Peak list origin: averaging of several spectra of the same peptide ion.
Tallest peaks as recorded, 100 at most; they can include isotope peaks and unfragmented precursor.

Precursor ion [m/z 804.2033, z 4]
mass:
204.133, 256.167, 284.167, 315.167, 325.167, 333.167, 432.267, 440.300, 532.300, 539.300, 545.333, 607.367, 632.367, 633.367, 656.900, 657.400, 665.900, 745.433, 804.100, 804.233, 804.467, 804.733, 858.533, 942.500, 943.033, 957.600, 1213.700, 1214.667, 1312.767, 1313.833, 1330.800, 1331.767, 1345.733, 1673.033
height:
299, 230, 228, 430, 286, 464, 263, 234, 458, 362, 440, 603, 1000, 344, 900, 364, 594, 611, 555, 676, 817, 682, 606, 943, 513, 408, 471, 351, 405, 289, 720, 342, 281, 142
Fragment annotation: 204.133 y2; 256.167 int GVV; 315.167 y3-H2O; 333.167 y3; 440.300 b5; 545.333 y5; 607.367 b13-H2O++; 632.367 y6; 633.367 y6 M+1; 656.900 b14-H2O++; 657.400 b14-H2O++ M+1; 665.900 b14++; 745.433 y7; 858.533 y8; 942.500 y18++; 957.600 y9; 1213.700 b13-H2O; 1214.667 y11; 1312.767 b14-H2O; 1330.800 b14; 1345.733 y12
What it could be: {"VAIGVVVGHIQASVPASSPVMEQVLLSLVEGK": 0.90}
PTMs: none; Calculated mass: 3212.7843 Da; Backbone bonds with an ion: 11 of 31

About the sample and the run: Species sampled: Rattus norvegicus. Fragmentation mode: CID.